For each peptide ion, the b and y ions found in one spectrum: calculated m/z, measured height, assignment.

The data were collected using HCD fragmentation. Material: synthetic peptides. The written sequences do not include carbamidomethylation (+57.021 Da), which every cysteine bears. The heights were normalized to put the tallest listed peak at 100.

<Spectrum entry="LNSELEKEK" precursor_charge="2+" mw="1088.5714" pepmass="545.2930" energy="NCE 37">
<moz>976.495 862.452 775.420 646.377 533.293 488.751 444.209 431.729 404.250 315.166 276.155 228.134 147.113</moz>
<RelativeIntensity>47 100 29 55 29 14 13 8 49 5 25 48 31</RelativeIntensity>
<annotation>"y8" "y7" "y6" "y5" "y4" "y8++" "b4" "y7++" "y3" "b3" "y2" "b2" "y1"</annotation>
</Spectrum>

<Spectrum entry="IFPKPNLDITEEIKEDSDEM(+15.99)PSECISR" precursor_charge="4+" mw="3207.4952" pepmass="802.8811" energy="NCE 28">
<moz>1510.815 1181.062 1107.544 1085.959 1043.023 985.509 983.455 941.993 925.514 848.393 751.340 699.369 664.308 634.848 570.327 535.266 519.803 498.218 463.261 424.700 375.235 262.151 261.160 175.119</moz>
<RelativeIntensity>3 9 22 4 16 3 7 2 9 100 14 5 14 3 3 10 2 13 2 57 4 6 19 5</RelativeIntensity>
<annotation>"b13" "b20++" "b19++" "y18++" "b18++" "b17++" "y25+++" "b16++" "b8" "y7" "y6" "b12++" "y5" "b11++" "b10++" "y4" "b9++" "y8++" "b8++" "y7++" "y3" "y2" "b2" "y1"</annotation>
</Spectrum>

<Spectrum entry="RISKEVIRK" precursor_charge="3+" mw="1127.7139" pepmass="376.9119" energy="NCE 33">
<moz>644.409 614.362 515.366 491.811 485.319 416.298 357.224 357.219 307.685 303.214 270.192 258.187 147.113</moz>
<RelativeIntensity>64 23 100 4 62 71 68 68 50 21 40 12 7</RelativeIntensity>
<annotation>"y5" "b5" "y4" "b8++" "b4" "y3" "b3" "b6++" "b5++" "y2" "b2" "y4++" "y1"</annotation>
</Spectrum>

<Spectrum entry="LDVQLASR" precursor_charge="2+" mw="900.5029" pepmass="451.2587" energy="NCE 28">
<moz>788.426 673.399 640.366 574.331 569.329 456.245 446.272 394.717 337.203 333.188 328.187 287.669 262.151 229.118 223.640 175.119</moz>
<RelativeIntensity>61 79 1 98 3 10 100 1 22 51 14 4 13 59 1 6</RelativeIntensity>
<annotation>"y7" "y6" "b6" "y5" "b5" "b4" "y4" "y7++" "y6++" "y3" "b3" "y5++" "y2" "b2" "y4++" "y1"</annotation>
</Spectrum>

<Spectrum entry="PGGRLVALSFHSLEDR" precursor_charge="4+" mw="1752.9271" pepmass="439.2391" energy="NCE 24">
<moz>998.578 990.464 851.510 764.478 756.363 693.872 651.394 637.330 619.305 611.838 587.796 580.357 568.322 552.965 552.278 533.958 532.273 527.279 499.793 495.736 488.937 481.288 452.220 445.923 426.259 425.223 419.188 408.228 382.742 379.217 378.685 368.521 326.200 310.156 290.682 290.146 266.640 241.148 184.606 175.119 155.081</moz>
<RelativeIntensity>2 1 9 2 4 1 4 1 54 1 10 3 2 100 6 8 19 7 6 7 5 1 3 2 12 1 12 18 5 17 15 1 5 1 7 10 1 1 1 10 1</RelativeIntensity>
<annotation>"b10" "y8" "b9" "b8" "y6" "y12++" "b7" "y11++" "y5" "b12++" "y10++" "b6" "b11++" "y15+++" "y9++" "y14+++" "y4" "b15+++" "b10++" "y8++" "b14+++" "b5" "y7++" "b13+++" "b9++" "y11+++" "y3" "b12+++" "b8++" "b11+++" "y6++" "y9+++" "b7++" "y5++" "b6++" "y2" "y4++" "b5++" "b4++" "y1" "b2"</annotation>
</Spectrum>

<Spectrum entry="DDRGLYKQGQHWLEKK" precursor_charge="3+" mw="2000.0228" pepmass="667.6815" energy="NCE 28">
<moz>1025.553 927.966 863.918 848.426 840.473 807.941 799.397 742.855 720.331 703.414 649.815 581.286 577.309 557.268 517.334 517.257 513.280 488.746 420.740 404.250 387.162 275.208 147.113</moz>
<RelativeIntensity>10 61 100 23 15 6 42 27 24 16 36 5 10 20 9 5 7 10 7 12 5 51 59</RelativeIntensity>
<annotation>"y8" "b15++" "b14++" "b7" "y6" "y13++" "b13++" "b12++" "b6" "y5" "b11++" "b10++" "y9++" "b5" "y4" "b9++" "y8++" "b8++" "y6++" "y3" "b3" "y2" "y1"</annotation>
</Spectrum>

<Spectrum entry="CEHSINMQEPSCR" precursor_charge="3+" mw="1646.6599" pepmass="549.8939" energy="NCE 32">
<moz>1129.440 1021.419 1000.398 907.376 872.339 776.336 741.298 648.277 627.255 565.224 519.234 514.171 500.702 454.192 436.673 427.139 422.182 371.153 335.150 314.131 290.081 260.121 211.594 175.119</moz>
<RelativeIntensity>2 1 5 2 14 11 39 31 8 2 100 8 1 1 9 6 12 9 3 1 1 21 1 5</RelativeIntensity>
<annotation>"b9" "y8" "b8" "y7" "b7" "y6" "b6" "y5" "b5" "b9++" "y4" "b4" "b8++" "y7++" "b7++" "b3" "y3" "b6++" "y2" "b5++" "b2" "y4++" "y3++" "y1"</annotation>
</Spectrum>

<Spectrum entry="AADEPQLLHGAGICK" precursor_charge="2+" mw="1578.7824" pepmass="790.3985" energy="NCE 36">
<moz>1322.688 1273.654 1193.646 1160.569 1103.548 1096.593 1032.511 975.489 968.535 855.451 838.430 742.366 725.346 719.361 612.262 605.308 597.327 548.800 548.286 484.771 484.204 477.249 428.229 420.228 387.151 371.687 307.143 258.108 147.113 143.081</moz>
<RelativeIntensity>2 2 51 8 3 8 3 4 31 41 5 95 9 1 5 94 35 3 18 3 2 23 1 6 15 4 100 99 21 50</RelativeIntensity>
<annotation>"y12" "b13" "y11" "b12" "b11" "y10" "b10" "b9" "y9" "y8" "b8" "y7" "b7" "y13++" "b6" "y6" "y11++" "y10++" "y5" "y9++" "b5" "y4" "y8++" "y3" "b4" "y7++" "y2" "b3" "y1" "b2"</annotation>
</Spectrum>

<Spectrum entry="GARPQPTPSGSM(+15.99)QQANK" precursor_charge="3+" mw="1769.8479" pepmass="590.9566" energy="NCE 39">
<moz>1063.484 966.431 879.399 735.345 708.379 588.310 532.245 510.278 460.251 382.220 354.693 332.193 304.169 285.167 261.156 255.643 147.113 129.066</moz>
<RelativeIntensity>16 8 7 3 23 5 8 100 4 10 10 13 6 26 7 9 8 4</RelativeIntensity>
<annotation>"y10" "y9" "y8" "y6" "b7" "y5" "y10++" "b5" "y4" "b4" "b7++" "y3" "b6++" "b3" "y2" "b5++" "y1" "b2"</annotation>
</Spectrum>

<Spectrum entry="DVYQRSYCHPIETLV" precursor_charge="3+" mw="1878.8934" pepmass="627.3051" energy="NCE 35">
<moz>1209.511 1072.452 912.421 881.914 825.372 808.456 774.849 710.327 662.326 653.785 605.259 536.729 231.170 215.103 118.086</moz>
<RelativeIntensity>59 27 7 7 24 10 84 48 3 33 66 3 16 9 100</RelativeIntensity>
<annotation>"b9" "b8" "b7" "b14++" "b13++" "y7" "b12++" "b11++" "b5" "b10++" "b9++" "b8++" "y2" "b2" "y1"</annotation>
</Spectrum>

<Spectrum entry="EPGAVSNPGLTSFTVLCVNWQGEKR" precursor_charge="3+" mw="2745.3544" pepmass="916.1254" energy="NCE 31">
<moz>1824.906 1723.858 1636.826 1489.758 1388.710 1289.642 1260.637 1196.608 1176.558 1147.073 1103.557 1046.536 1016.527 998.009 969.499 922.463 917.459 912.957 862.433 818.917 809.379 803.416 752.357 745.383 694.859 655.305 645.325 617.337 588.783 541.262 508.767 489.278 459.233 454.230 355.161 303.214 284.124 227.103 175.119</moz>
<RelativeIntensity>5 8 8 18 17 40 5 9 41 33 10 100 21 8 7 4 38 16 7 4 5 16 3 7 3 6 9 11 4 2 2 13 3 6 6 13 3 3 18</RelativeIntensity>
<annotation>"y15" "y14" "y13" "y12" "y11" "y10" "y23++" "y21++" "y9" "y20++" "y19++" "y18++" "y8" "y17++" "y16++" "b10" "y7" "y15++" "y14++" "y13++" "b9" "y6" "b8" "y12++" "y11++" "b7" "y10++" "y5" "y9++" "b6" "y8++" "y4" "y7++" "b5" "b4" "y2" "b3" "b2" "y1"</annotation>
</Spectrum>

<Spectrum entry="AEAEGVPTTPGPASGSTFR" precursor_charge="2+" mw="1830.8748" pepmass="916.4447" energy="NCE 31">
<moz>1631.802 1560.765 1431.723 1374.701 1275.633 1178.580 1178.569 1077.532 976.485 879.432 856.405 822.410 725.358 687.854 654.321 654.309 638.320 567.289 557.257 539.270 510.267 488.746 458.188 440.220 401.167 322.187 272.124 201.087 175.119</moz>
<RelativeIntensity>1 1 3 1 100 3 3 5 36 2 1 3 1 1 2 2 6 2 6 5 1 5 5 2 2 1 7 11 1</RelativeIntensity>
<annotation>"y17" "y16" "y15" "y14" "y13" "y12" "b13" "y11" "y10" "y9" "b9" "y8" "y7" "y14++" "y6" "b7" "y13++" "y5" "b6" "y11++" "y4" "y10++" "b5" "y9++" "b4" "y2" "b3" "b2" "y1"</annotation>
</Spectrum>